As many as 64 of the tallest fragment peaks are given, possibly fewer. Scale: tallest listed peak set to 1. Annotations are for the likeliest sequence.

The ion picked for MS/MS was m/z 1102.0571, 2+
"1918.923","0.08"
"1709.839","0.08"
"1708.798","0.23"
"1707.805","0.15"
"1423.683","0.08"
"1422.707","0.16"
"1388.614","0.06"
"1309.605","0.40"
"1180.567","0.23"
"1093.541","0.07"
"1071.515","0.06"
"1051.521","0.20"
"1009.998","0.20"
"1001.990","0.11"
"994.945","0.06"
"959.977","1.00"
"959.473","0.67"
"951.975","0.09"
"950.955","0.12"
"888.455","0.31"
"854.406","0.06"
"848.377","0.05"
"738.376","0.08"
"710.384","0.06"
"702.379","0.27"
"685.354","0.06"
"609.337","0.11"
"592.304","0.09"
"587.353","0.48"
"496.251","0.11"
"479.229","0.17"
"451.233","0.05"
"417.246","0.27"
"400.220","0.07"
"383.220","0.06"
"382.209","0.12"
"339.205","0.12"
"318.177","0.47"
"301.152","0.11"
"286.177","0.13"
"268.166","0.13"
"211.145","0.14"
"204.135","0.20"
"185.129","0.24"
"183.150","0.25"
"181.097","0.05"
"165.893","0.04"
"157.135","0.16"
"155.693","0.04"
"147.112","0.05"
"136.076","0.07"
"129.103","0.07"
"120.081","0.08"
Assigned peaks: 129.103 -> y1-H2O, 136.076 -> Y immonium, 147.112 -> y1, 157.135 -> a2, 183.150 -> internal PI-CO, 185.129 -> b2, 204.135 -> y2, 211.145 -> internal PI, 268.166 -> b3-H2O, 286.177 -> b3, 301.152 -> y3-NH3, 318.177 -> y3, 382.209 -> internal PIGN, 400.220 -> y4-NH3, 417.246 -> y4, 496.251 -> internal PIGNN, 587.353 -> y6, 609.337 -> internal PIGNNI, 685.354 -> y7-NH3, 702.379 -> y7, 854.406 -> y15(2+), 888.455 -> y8, 950.955 -> y17-NH3(2+), 959.473 -> y17(2+), 959.977 -> y17(2+) isotope, 1009.998 -> y18(2+), 1051.521 -> y9, 1093.541 -> p-NH3(2+), 1180.567 -> y10, 1309.605 -> y11, 1422.707 -> y12, 1707.805 -> y15, 1708.798 -> y15 isotope
Peptide: ALTPIGNNIEEYWDGLVNGK
Confidence: 99%
Modified residues: none; Formula: C99H151N25O32; Calculated monoisotopic mass: 2202.0957 Da; Share of listed intensity explained: 83%; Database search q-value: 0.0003; Protein's organism: Cellulophaga lytica; Precursor neutral mass: 2202.100 Da; Specificity: one end was not made by the enzyme; Residues whose order the peaks leave open: A1-L2, P4-I5, G6-N8, G15-L16

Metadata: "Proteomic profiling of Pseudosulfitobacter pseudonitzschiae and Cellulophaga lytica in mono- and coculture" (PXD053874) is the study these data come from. The study covers Cellulophaga lytica and Pseudosulfitobacter pseudonitzschiae. Experimental condition: material: cells from agar colonies; medium: RMAR agar (1.2% agar). Protease: trypsin. Instrument: Orbitrap Exploris 480; fragmentation: HCD.